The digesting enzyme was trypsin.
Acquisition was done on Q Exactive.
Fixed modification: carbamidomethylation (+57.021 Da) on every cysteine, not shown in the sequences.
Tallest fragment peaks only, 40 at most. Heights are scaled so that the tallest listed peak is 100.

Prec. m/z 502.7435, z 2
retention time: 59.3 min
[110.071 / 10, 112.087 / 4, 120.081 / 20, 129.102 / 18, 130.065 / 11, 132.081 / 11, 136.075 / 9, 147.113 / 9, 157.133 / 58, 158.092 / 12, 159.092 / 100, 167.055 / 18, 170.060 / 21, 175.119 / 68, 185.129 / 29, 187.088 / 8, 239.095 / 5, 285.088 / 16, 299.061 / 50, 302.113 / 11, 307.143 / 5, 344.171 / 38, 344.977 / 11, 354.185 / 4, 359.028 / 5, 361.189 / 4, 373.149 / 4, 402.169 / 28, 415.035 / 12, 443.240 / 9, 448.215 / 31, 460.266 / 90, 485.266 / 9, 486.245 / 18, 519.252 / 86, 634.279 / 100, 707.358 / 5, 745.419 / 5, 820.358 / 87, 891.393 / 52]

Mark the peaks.
175.12 y1; 448.22 y4; 519.25 y5; 634.28 y6; 820.36 y7; 891.39 y8; 185.13 b2; 158.09 y1-NH3; 402.17 y7-NH3^2+; 157.13 a2; 302.11 internal WD; 373.15 internal AWD; 112.09 R-NH3 immonium; 159.09 W immonium

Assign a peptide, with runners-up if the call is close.
1. IAWDASGER | 99%

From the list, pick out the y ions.
y1, y4, y5, y6, y7 and y8.

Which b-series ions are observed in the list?
b2.

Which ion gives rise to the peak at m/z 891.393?
The signal at m/z 891.393 corresponds to y8, namely the last 8 residues (AWDASGER), charge 1+.

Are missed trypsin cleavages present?
Zero.